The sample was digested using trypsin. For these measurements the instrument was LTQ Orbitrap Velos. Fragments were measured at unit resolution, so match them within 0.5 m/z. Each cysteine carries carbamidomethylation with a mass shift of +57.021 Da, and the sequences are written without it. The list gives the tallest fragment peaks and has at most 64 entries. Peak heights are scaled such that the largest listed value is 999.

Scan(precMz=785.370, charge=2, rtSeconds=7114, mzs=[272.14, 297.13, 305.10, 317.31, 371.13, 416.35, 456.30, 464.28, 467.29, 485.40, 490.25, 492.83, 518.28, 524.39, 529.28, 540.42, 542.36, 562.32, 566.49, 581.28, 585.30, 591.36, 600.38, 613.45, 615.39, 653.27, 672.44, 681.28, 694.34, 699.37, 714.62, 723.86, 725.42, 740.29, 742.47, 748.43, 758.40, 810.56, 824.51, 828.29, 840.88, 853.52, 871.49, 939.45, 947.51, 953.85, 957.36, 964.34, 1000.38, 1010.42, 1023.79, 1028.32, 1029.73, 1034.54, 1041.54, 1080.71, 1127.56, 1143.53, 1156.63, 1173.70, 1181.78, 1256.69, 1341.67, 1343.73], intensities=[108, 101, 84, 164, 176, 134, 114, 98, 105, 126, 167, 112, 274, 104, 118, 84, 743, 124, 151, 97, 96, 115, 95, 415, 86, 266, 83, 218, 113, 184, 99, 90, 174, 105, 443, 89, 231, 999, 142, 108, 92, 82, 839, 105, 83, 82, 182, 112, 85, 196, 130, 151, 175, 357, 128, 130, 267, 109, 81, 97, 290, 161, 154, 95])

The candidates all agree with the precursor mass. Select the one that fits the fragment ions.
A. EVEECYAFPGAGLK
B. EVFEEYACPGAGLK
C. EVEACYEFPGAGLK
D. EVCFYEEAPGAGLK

Final answer: D, EVCFYEEAPGAGLK. Totals of matched b and y ions: 5 for A, 4 for B, 4 for C and 13 for D.

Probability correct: 99%
Ions assigned:
ion	m/z
y9	871.49
y6	542.36
y8	742.47
y7	613.45
y10	1034.54
y11	1181.78
b4-H2O	518.28
b5-H2O	681.28
b8-H2O	1010.42
b5	699.37
b7	957.36
b3-H2O	371.13
y8-NH3	725.42
y3	317.31
y12	1341.67
b8	1028.32
y11²⁺	591.36
b6	828.29
b7-H2O	939.45
y6-H2O	524.39
y9-H2O	853.52